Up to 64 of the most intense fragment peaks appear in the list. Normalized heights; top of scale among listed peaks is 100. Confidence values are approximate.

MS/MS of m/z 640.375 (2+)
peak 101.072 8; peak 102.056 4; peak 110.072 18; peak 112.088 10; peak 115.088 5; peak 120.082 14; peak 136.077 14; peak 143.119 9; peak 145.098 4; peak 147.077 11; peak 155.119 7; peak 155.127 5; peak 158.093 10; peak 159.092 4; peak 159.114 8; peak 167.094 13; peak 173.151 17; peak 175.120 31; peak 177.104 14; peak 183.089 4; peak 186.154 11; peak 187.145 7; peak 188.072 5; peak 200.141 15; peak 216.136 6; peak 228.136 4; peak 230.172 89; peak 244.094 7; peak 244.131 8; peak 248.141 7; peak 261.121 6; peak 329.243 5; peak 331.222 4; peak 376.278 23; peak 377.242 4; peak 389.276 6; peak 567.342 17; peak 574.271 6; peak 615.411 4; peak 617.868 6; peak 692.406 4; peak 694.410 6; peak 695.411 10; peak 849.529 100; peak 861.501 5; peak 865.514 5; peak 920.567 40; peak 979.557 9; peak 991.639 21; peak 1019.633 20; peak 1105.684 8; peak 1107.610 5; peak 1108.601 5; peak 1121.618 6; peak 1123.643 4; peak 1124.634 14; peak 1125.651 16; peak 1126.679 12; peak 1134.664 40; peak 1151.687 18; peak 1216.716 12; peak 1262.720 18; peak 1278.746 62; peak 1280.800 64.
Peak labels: 101.072 imm(Q), 120.082 imm(F), 147.077 y1+, 230.172 whole tag, 244.094 y2-NH3+, 261.121 y2+, 377.242 b1+, 567.342 b6++, 849.529 b3+, 920.567 b4+, 991.639 a5+, 1019.633 b5+
Proposed peptides:
1) (+229.16)-FK(+229.16)DAVNQ (confidence 90%)
Modified residues: a TMT 6/10/11-plex tag on the N-terminus and a TMT 6/10/11-plex tag on K2
Chemical formula: C52[13C]8H96N12[15N]2O16
Backbone bonds with an ion: 5 of 6
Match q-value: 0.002
Protein match: DNA-binding protein HU family (hupB2, Q0K5I0)
Residues: 86-92
Species: Cupriavidus necator
Neutral mass: 1278.735 Da

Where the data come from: The sample analysed here came from Cupriavidus necator H16. Recorded for this sample: strain: H16; material: cells. Peptides were produced with trypsin as the protease. Which instrument? Q Exactive. The software merged each recognised isotope cluster into one peak at charge 1.